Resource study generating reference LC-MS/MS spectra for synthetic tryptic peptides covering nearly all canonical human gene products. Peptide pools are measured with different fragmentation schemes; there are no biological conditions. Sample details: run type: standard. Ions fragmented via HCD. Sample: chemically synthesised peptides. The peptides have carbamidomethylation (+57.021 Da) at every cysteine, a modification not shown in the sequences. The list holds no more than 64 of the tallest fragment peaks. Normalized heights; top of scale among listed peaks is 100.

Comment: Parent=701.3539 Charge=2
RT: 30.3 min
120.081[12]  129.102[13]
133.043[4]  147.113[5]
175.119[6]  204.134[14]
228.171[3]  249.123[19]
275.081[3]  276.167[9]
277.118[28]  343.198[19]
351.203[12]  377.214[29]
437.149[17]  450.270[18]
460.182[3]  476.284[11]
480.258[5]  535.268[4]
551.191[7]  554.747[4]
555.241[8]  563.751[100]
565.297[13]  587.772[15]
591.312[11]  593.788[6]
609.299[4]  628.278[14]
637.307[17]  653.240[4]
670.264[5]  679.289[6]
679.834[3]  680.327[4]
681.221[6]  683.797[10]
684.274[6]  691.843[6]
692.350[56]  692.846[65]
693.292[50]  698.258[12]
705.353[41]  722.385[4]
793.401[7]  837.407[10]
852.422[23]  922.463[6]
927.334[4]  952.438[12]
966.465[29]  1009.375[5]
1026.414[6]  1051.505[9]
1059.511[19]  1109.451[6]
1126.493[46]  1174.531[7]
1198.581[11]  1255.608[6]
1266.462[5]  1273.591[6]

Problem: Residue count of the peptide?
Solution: 12 residues.

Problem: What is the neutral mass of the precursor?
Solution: 1400.693 Da, calculated as (m/z − 1.00728) × 2.

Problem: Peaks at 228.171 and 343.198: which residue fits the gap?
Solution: The spacing of 115.027 matches aspartate (D), whose residue mass is 115.027.

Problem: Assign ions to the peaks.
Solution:
precursor-NH3^2+: 692.846
precursor-H2O^2+: 692.350
b6-NH3: 705.353
b3: 343.198
y9: 1059.511
y4: 450.270
y11^2+: 637.307
y10^2+: 587.772
y2: 204.134
y1-H2O: 129.102
y5: 565.297
b8: 952.438
y3: 351.203
immonium F: 120.081
b10: 1198.581
b7: 837.407
b9: 1051.505
y10: 1174.531
y7: 793.401
b11: 1255.608
y8: 922.463
y11: 1273.591
b4: 480.258
y1: 147.113
b6: 722.385
y6: 680.327
b5: 609.299
b2: 228.171

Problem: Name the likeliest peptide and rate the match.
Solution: KVDHELDDVFGK
Chance of being right: 99%

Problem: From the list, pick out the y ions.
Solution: y1, y2, y3, y4, y5, y6, y7, y8, y9, y10 and y11.

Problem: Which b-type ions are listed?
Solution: b2, b3, b4, b5, b6, b7, b8, b9, b10 and b11.

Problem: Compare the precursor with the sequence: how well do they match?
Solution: The theoretical value, m/z 701.3541, yields a relative error of -0.2 ppm.

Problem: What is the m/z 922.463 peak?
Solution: The peak at m/z 922.463 comes from y8, that is, the last 8 residues (ELDDVFGK), charge 1+.